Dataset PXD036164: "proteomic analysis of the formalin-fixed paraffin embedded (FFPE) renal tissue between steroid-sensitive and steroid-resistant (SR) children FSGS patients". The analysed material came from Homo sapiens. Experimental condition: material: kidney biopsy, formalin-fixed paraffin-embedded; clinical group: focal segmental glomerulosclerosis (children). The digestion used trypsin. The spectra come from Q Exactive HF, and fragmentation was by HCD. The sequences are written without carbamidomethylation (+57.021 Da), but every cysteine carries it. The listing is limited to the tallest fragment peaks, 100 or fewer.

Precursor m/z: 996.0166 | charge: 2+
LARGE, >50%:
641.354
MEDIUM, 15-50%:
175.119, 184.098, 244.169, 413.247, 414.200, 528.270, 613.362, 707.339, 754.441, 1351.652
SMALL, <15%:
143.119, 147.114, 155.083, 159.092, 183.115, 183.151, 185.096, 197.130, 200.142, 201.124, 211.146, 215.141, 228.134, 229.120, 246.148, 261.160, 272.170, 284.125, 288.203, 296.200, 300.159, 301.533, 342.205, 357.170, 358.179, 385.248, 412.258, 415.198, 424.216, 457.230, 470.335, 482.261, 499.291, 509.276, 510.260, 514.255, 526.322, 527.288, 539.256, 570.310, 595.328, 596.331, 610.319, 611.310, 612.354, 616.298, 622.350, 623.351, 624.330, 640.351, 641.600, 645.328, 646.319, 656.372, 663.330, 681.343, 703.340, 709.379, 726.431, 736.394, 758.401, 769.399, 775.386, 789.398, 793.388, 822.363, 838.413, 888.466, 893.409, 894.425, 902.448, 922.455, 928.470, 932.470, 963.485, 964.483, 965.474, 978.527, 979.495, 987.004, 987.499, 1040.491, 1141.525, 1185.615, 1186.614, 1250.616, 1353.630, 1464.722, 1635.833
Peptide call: K(+100.02)QGLLPLTFADPADYNK 0.90
Modifications: succinylation on K1 | Precursor mass error: +7.0 ppm | Matched intensity: 29% | Backbone bonds with an ion: 12 of 16 | Source protein: Aconitate hydratase, mitochondrial (ACO2, Q99798) | Neutral mass: 1990.019 Da | Order not fixed by the main ion series: K1-Q2, P6-L7, T8-F9, P12-A13
Peaks accounted for:
y6	707.34
y12	1351.65
b3	414.20
b2	357.17
b4-NH3	510.26
b4	527.29
b5-NH3	623.35
parent-NH3²⁺	987.50
a4	499.29
a1	201.12
y1	147.11
y13	1464.72
parent-H2O²⁺	987.00
int. PLTFAD	645.33
y10	1141.53
y8	893.41
b14-H2O²⁺	775.39
int. ADP	284.13
y3	424.22
y7	822.36
b4-H2O	509.28
y4	539.26
y2	261.16
int. QGLL	412.26
y14²⁺	789.40
b5-H2O	622.35